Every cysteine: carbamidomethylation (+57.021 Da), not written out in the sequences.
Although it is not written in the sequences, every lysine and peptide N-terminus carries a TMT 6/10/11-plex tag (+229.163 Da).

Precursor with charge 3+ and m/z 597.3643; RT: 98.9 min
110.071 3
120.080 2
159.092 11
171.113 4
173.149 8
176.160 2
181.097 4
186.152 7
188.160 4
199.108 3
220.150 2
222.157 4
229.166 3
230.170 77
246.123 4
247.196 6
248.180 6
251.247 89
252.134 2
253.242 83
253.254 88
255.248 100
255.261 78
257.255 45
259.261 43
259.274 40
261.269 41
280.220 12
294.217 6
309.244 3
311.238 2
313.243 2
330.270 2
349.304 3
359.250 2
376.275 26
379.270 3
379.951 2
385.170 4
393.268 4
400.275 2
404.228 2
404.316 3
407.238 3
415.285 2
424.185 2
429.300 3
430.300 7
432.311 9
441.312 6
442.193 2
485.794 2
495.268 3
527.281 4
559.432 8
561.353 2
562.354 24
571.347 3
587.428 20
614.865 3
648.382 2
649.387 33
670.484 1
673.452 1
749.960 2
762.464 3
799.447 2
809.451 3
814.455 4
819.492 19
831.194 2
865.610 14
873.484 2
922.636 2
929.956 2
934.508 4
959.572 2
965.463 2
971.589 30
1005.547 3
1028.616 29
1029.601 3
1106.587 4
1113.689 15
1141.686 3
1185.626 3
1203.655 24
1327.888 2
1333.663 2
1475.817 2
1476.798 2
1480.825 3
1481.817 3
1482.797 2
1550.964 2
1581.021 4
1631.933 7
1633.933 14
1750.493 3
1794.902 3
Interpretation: KPTADGISWK (99%)
Modified residues: only the fixed ones | Elemental formula: C74[13C]12H139N16[15N]3O21 | Monoisotopic mass: 1789.0707 Da | Precursor mass error: +0.2 ppm | Residues whose order the peaks leave open: none
Matched peaks: 159.092 is W immonium, 230.170 is tag ion, 294.217 is b1++, 359.250 is y1-NH3, 376.275 is y1, 385.170 is internal-PTAD, 393.268 is b3++, 442.193 is internal-PTADG, 559.432 is a1, 562.354 is y2, 571.347 is b7++, 587.428 is b1, 614.865 is b8++, 649.387 is y3, 762.464 is y4, 819.492 is y5, 934.508 is y6, 971.589 is b5, 1005.547 is y7, 1028.616 is b6, 1106.587 is y8, 1141.686 is b7, 1185.626 is y9-H2O, 1203.655 is y9

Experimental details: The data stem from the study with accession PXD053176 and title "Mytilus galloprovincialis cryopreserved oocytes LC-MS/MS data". Sample organism: Mytilus galloprovincialis. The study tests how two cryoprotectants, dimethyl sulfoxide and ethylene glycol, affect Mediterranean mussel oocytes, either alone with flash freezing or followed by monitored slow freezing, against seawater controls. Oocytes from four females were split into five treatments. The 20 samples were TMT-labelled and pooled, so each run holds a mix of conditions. Experimental condition: material: oocytes; multiplexed conditions: seawater control, DMSO 1.5 M, ethylene glycol 1.5 M, each cryoprotectant with flash freezing or monitored slow freezing; fraction: 7. Protease for the digest: trypsin. The measurements were made on LTQ Orbitrap Elite.